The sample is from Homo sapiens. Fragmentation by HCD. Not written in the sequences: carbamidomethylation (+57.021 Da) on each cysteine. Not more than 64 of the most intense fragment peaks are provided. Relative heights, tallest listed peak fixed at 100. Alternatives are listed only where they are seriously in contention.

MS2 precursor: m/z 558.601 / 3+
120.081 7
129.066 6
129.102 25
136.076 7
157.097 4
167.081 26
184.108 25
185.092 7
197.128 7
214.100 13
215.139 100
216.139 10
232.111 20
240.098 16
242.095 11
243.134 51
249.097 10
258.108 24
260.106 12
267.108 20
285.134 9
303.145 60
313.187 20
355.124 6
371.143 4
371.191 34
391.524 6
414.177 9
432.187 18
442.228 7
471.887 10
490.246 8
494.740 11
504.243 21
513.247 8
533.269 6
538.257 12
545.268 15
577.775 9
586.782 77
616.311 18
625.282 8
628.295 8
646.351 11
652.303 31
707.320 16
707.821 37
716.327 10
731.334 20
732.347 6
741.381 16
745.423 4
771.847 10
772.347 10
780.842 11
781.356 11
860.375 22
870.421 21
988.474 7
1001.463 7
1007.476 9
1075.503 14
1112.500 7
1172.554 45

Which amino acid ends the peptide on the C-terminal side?
That is phenylalanine (F).

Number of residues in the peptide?
It contains 14 residues.

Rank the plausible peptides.
LEQMPSKEDAIEHF
Probability correct: 99%

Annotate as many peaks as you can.
303.145 is y2 | 432.187 is y3 | 545.268 is y4 | 616.311 is y5 | 731.334 is y6 | 860.375 is y7 | 988.474 is y8 | 494.740 is y8^2 | 1075.503 is y9 | 538.257 is y9^2 | 1172.554 is y10 | 586.782 is y10^2 | 652.303 is y11^2 | 716.327 is y12^2 | 780.842 is y13^2 | 243.134 is b2 | 371.191 is b3 | 285.134 is y2-H2O | 414.177 is y3-H2O | 577.775 is y10-H2O^2 | 707.320 is y12-H2O^2 | 707.821 is y12-NH3^2 | 771.847 is y13-H2O^2 | 772.347 is y13-NH3^2 | 1112.500 is b10-NH3 | 215.139 is a2 | 157.097 is int. PS-CO | 167.081 is int. PS-H2O | 185.092 is int. PS | 232.111 is int. QM-CO | 240.098 is int. EQ-H2O | 249.097 is int. EH-H2O | 258.108 is int. EQ | 260.106 is int. QM | 267.108 is int. EH | 313.187 is int. PSK | 442.228 is int. PSKE | 628.295 is int. PSKEDA | 120.081 is Imm-F

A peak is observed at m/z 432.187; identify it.
The identity of the m/z 432.187 peak is y3: the last 3 residues (EHF), charge 1+.

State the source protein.
Poly [ADP-ribose] polymerase 1 (PARP1, P09874), residues 601 to 614.